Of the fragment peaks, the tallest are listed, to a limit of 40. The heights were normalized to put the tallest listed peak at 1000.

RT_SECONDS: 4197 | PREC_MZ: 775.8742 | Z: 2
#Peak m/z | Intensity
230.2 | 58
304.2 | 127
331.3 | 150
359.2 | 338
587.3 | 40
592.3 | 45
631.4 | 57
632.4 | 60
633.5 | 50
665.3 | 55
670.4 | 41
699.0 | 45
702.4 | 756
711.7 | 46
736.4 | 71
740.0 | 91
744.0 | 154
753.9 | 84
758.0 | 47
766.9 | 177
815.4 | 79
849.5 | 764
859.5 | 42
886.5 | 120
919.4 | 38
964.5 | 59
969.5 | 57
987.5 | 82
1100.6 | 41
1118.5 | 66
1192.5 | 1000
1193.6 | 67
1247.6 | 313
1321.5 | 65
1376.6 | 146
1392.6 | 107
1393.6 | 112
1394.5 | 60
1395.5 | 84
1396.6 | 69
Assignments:
- y2 +ER, 304.2
- y5 +TME, 665.3
- y6 +A, 736.4
- y7 +L, 849.5
- y8 +D, 964.5
- y10 +PM, 1192.5
- b1 +[TMT6plex]-E, 359.2
- b3 +PM, 587.3
- b4 +D, 702.4
- b5 +L, 815.4
- b6 +A, 886.5
- b7 +T, 987.5
- b8 +M, 1118.5
- b9 +E, 1247.6
- b10 +E, 1376.6
- b7-H2O, 969.5
- b8-H2O, 1100.6
- a1, 331.3
- precursor-H2O++, 766.9
- y10 isotope, 1193.6
Candidate peptides:
- [TMT6plex]-EPMDLATMEER: confident
Modifications: a TMT 6/10/11-plex tag on the N-terminus
Monoisotopic mass: 1549.7319 Da
Error: +1.2 ppm
Intensity explained: 77%
Bond coverage: 9 of 10
Source protein: Nucleosome-remodeling factor subunit BPTF (BPTF, Q12830)
Protein positions: 2970-2980
Organism: Homo sapiens
Residues whose order the peaks leave open: P2-M3

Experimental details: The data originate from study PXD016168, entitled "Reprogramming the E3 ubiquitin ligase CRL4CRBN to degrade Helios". Taxonomy: Homo sapiens. Conditions of this sample: run type: fraction series; strain: Jurkat; material: cells; health: T-cell acute lymphoblastic leukemia cell line; time: 4 hours; tmt channels: vehicle (DMSO) x3, ALV1 1 µM, ALV2 1 µM; fraction: 4. Digestion of the proteins employed trypsin. Fragmentation: CID; instrument: Orbitrap Fusion Lumos. Fragment masses are of low resolution, good to about 0.5 m/z.